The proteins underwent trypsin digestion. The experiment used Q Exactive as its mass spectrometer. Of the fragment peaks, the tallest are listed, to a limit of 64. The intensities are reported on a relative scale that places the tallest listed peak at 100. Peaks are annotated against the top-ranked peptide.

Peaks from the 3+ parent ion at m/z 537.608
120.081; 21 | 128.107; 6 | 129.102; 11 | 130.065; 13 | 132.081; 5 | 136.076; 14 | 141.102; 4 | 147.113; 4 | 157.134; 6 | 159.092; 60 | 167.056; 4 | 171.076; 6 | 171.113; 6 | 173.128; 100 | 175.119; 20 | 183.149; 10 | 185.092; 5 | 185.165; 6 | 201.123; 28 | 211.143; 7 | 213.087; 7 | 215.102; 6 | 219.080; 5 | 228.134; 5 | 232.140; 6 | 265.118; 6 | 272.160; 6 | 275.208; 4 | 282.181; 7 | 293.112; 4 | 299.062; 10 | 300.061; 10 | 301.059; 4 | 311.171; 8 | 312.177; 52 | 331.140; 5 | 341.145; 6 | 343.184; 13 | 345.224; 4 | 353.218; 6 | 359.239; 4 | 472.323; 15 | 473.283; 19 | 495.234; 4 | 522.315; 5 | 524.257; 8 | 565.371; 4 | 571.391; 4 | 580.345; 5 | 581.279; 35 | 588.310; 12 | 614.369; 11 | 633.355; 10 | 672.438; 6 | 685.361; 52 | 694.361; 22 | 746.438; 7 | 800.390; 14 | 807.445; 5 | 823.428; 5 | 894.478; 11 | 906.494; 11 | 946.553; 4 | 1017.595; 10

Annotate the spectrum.
175.119 [y(1)+ +R] | 312.177 [y(2)+ +H] | 524.257 [y(4)+ +PD] | 581.279 [y(5)+ +G] | 694.361 [y(6)+ +L] | 807.445 [y(7)+ +I] | 894.478 [y(8)+ +S] | 201.123 [b(2)+ +SL] | 173.128 [a(2)+] | 171.113 [internal LG] | 185.092 [internal PD-CO] | 213.087 [internal PD] | 331.140 [internal WGS] | 159.092 [imm W]

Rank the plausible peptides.
SLWGSWSILGPDHR (confident)

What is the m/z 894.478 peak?
At m/z 894.478: y(8)+, corresponding to the last 8 residues (SILGPDHR), charge 1+.

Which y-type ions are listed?
y1, y2, y4, y5, y6, y7 and y8.

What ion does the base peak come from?
m/z 173.128 is due to a(2)+, that is, the first 2 residues (SL), charge 1+, minus CO.

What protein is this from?
N-acyl-phosphatidylethanolamine-hydrolyzing phospholipase D (A0A8C4HDH4), residues 271 to 284.